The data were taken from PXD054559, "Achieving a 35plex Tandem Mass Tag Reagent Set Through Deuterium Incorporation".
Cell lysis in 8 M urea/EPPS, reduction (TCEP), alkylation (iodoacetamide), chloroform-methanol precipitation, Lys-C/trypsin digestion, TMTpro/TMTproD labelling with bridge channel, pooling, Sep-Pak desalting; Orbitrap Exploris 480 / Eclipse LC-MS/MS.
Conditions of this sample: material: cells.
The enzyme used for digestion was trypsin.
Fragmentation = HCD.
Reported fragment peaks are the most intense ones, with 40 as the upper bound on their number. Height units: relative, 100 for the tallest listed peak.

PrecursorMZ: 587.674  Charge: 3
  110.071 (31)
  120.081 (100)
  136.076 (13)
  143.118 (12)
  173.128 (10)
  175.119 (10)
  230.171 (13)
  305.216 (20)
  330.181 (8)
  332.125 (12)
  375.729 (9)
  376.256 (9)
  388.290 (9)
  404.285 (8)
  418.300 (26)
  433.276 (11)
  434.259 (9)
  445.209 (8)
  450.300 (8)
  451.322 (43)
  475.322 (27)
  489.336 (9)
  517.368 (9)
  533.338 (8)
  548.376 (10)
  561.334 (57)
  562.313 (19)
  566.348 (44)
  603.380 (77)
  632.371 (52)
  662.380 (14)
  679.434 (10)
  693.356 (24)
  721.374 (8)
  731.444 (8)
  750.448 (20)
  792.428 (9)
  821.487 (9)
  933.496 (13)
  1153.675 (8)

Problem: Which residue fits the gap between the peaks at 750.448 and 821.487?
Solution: Subtraction gives 71.039, which matches the residue mass of alanine (A) (71.037).

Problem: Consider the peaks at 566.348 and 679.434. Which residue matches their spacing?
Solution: Gap: 113.086 | Match: leucine or isoleucine (L/I) | Residue mass: 113.084

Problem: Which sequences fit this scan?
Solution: (tmtpro)-LGQFASSSLDK(tmtpro) (99%)

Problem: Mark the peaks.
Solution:
y1: 451.322
y2: 566.348
y3: 679.434
b1: 418.300
b2: 475.322
b3: 603.380
b4: 750.448
b5: 821.487
F immonium: 120.081
tag ion: 305.216

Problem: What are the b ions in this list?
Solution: b1, b2, b3, b4 and b5.

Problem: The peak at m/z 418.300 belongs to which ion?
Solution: m/z: 418.300 | Ion: b1 | Description: the first residue (L), charge 1+

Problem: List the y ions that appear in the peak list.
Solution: y1, y2 and y3.